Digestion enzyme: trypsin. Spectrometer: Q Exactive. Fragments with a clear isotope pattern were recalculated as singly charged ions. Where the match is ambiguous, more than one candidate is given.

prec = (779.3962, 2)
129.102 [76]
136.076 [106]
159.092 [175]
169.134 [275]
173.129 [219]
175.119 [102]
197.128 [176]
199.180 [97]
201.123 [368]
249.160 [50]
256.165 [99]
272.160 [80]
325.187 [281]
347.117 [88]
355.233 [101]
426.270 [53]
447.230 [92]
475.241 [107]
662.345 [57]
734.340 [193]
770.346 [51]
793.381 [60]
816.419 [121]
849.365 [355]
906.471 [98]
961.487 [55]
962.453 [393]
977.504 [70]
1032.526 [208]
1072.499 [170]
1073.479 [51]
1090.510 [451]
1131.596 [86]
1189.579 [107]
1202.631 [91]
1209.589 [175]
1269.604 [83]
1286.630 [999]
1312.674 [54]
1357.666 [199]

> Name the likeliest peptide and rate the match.
SLAPVQLDC(+57.02)VNWR
Reliability: 99%

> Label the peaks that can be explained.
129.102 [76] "?"
136.076 [106] "?"
159.092 [175] "imm W"
169.134 [275] "int. PV-CO"
173.129 [219] "a_2"
175.119 [102] "y_1"
197.128 [176] "int. PV"
199.180 [97] "?"
201.123 [368] "b_2"
249.160 [50] "?"
256.165 [99] "?"
272.160 [80] "b_3"
325.187 [281] "int. PVQ"
347.117 [88] "?"
355.233 [101] "?"
426.270 [53] "?"
447.230 [92] "?"
475.241 [107] "y_3"
662.345 [57] "?"
734.340 [193] "y_5"
770.346 [51] "?"
793.381 [60] "?"
816.419 [121] "?"
849.365 [355] "y_6"
906.471 [98] "?"
961.487 [55] "?"
962.453 [393] "y_7"
977.504 [70] "?"
1032.526 [208] "?"
1072.499 [170] "y_8-H2O"
1073.479 [51] "y_8-NH3"
1090.510 [451] "y_8"
1131.596 [86] "?"
1189.579 [107] "y_9"
1202.631 [91] "?"
1209.589 [175] "?"
1269.604 [83] "y_10-NH3"
1286.630 [999] "y_10"
1312.674 [54] "?"
1357.666 [199] "y_11"